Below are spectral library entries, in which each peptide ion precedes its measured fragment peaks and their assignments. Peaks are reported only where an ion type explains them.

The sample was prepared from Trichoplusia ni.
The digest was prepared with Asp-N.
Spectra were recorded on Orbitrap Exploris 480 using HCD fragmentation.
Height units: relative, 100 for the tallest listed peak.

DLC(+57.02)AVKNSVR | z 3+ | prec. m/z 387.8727
201.123;100 a2
603.359;50 y5
467.251;43 y8²⁺
475.265;32 y4
175.119;23 y1
702.430;22 y6
204.080;20 C(+57.02)A-CO internal
232.076;19 C(+57.02)A internal
302.181;17 y5²⁺
133.043;13 imm C(cam)
361.222;11 y3
How sure: confident, 99%